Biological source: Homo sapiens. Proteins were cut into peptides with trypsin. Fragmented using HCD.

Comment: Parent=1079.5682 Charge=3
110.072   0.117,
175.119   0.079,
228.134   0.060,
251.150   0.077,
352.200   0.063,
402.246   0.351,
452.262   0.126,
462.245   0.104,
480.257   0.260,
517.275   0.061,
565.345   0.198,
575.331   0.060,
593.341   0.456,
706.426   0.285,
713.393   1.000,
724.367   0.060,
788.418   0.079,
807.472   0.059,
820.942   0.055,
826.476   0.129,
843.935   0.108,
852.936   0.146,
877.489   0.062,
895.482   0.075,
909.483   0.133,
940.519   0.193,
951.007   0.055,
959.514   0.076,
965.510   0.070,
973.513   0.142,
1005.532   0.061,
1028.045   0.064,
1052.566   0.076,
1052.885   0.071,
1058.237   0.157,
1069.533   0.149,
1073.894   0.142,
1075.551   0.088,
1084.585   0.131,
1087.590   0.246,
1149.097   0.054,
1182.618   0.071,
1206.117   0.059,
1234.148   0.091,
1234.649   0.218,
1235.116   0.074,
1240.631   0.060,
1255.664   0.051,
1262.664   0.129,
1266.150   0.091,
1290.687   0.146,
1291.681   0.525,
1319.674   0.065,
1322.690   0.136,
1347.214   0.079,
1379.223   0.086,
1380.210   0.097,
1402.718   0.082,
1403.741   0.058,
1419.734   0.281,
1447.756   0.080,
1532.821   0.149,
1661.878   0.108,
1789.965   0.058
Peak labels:
- 110.072: Imm-H
- 175.119: y1
- 228.134: int NI
- 251.150: int HL
- 352.200: int LTH
- 402.246: y3
- 452.262: a5
- 462.245: b5-H2O
- 480.257: b5
- 517.275: y4
- 565.345: a6
- 575.331: b6-H2O
- 593.341: b6
- 706.426: b7
- 713.393: y6
- 724.367: b13^2
- 788.418: b14^2
- 807.472: b8
- 826.476: y7
- 843.935: b15-H2O^2
- 852.936: b15^2
- 895.482: y15^2
- 909.483: b16^2
- 940.519: y8
- 951.007: y16-NH3^2
- 959.514: y16^2
- 973.513: b17^2
- 1005.532: b10-CH4SO
- 1028.045: y17^2
- 1058.237: p-CH4SO^3
- 1069.533: b10
- 1073.894: p-NH3^3
- 1075.551: b19^2
- 1084.585: y18^2
- 1087.590: y9
- 1149.097: b20^2
- 1182.618: b11
- 1206.117: b21^2
- 1234.148: y21-CH4SO^2
- 1234.649: y10
- 1262.664: b22^2
- 1266.150: y21^2
- 1290.687: y22-CH4SO^2
- 1291.681: y11
- 1319.674: b12
- 1322.690: y22^2
- 1379.223: y23^2
- 1402.718: y12-NH3
- 1419.734: y12
- 1532.821: y13
- 1661.878: y14
- 1789.965: y15
Interpretation: AGLTHLITM(ox)DLHQKEIQGFFNIPVDNLR, 99%
PTMs: oxidation on M9
Molecular formula: C145H230N40O42S
Error: +0.5 ppm
Cleavages seen: 20 of 27
Taxon: Homo sapiens